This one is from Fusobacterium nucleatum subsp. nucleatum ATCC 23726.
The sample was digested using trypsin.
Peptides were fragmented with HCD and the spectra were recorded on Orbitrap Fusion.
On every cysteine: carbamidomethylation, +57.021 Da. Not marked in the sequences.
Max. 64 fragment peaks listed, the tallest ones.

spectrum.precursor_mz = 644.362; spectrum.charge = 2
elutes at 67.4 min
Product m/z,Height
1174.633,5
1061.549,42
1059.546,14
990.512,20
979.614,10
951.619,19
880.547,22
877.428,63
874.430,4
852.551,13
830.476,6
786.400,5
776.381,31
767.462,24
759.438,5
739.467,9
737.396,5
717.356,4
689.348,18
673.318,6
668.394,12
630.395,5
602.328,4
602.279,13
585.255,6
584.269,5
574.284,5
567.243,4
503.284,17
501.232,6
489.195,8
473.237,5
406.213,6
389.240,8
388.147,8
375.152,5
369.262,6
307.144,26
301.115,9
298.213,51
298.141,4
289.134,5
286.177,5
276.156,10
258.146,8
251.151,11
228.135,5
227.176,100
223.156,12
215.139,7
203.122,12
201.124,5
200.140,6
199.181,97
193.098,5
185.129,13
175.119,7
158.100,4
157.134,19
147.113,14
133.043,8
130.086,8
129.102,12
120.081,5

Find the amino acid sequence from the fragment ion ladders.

The precursor m/z of 644.362 at charge 2+ translates to a neutral mass of 1286.709 Da.

From a start of water plus a proton (19.018), the y ions read from the C-terminal end:
y1 147.113: +128.095 = K
y2 276.156: +129.043 = E
y3 389.240: +113.084 = L/I
y4 503.284: +114.044 = N
y(n) 689.348: +186.064 = a gap that may be W, or A + D, or E + G (this step gives no order)
y(n) 776.381: +87.033 = S
y(n) 877.428: +101.047 = T
y(n) 990.512: +113.084 = L/I
y(n) 1061.549: +71.037 = A
y(n) 1174.633: +113.084 = L/I
End of the y ladder to MH+: 113.08 = L/I

b-ion ladder, read starting at the N-terminus, from a single proton (1.007):
b2 227.176: +226.169 = a mass that would fit L/I + L/I
b3 298.213: +71.037 = A

These singly charged ions give only part of the sequence: LLALTS[gap 186.064]NLEK. I and L are not distinguished.

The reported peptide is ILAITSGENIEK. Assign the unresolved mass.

186.064: GE, 186.064 by calculation
The peptide's calculated mass is 1286.708 Da.

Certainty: 0.99
Marked peaks: b2 227.176, a2 199.181, y8 877.428, b3 298.213, y10 1061.549, y7 776.381, y9 990.512, internal LA-CO 157.134, y6 689.348, y4 503.284, y1 147.113, internal LA 185.129, y1-H2O 129.102, y2 276.156, internal GEN 301.115, y2-H2O 258.146, internal SGEN 388.147, y1-NH3 130.086, y3 389.240, internal IT 215.139, internal NI-CO 200.140, internal NI 228.135, y11 1174.633, internal AIT 286.177, internal TSGE 375.152